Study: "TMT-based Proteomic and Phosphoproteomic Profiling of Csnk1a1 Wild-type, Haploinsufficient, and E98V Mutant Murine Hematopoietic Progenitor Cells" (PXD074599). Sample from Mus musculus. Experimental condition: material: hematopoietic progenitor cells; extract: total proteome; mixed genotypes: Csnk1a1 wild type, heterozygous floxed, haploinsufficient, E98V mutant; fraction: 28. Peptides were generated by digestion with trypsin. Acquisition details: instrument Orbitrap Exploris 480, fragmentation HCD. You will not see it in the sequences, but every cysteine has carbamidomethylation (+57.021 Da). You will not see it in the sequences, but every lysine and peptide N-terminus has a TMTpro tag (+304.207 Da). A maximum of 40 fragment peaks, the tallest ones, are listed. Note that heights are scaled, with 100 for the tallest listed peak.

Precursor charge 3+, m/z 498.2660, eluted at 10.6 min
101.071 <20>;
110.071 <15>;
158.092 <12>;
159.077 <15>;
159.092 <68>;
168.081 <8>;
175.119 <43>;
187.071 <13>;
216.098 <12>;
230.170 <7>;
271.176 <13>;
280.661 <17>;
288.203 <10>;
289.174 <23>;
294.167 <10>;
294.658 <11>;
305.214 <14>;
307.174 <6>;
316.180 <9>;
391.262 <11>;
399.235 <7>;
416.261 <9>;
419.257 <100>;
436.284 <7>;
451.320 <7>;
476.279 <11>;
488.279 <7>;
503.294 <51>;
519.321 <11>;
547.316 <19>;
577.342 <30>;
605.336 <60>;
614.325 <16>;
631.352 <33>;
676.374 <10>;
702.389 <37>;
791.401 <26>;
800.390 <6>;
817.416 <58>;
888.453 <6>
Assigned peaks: 419.257: b1, 159.092: imm(W), 605.336: b2, 817.416: y7, 503.294: y4, 175.119: y1, 702.389: y6, 631.352: y5, 577.342: a2, 791.401: b4, 101.071: imm(Q), 614.325: y5-NH3, 159.077: AD-CO internal, 305.214: cleaved tag, 271.176: y2-NH3, 187.071: AD internal, 216.098: QS internal, 158.092: y1-NH3, 391.262: a1, 288.203: y2, 676.374: b3, 316.180: y5++, 416.261: y3, 399.235: y3-NH3, 888.453: y8, 800.390: y7-NH3, 307.174: y5-H2O++
Best match: NWADAQSQLR, probability 99%
Chemical formula: C58[13C]7H102N18[15N]2O20 | Theoretical neutral mass: 1491.7755 Da | Cleavages seen: 9 of 9 | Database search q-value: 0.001 | Protein's organism: Mus musculus | Precursor neutral mass: 1491.776 Da | Order not shown by the fragments: none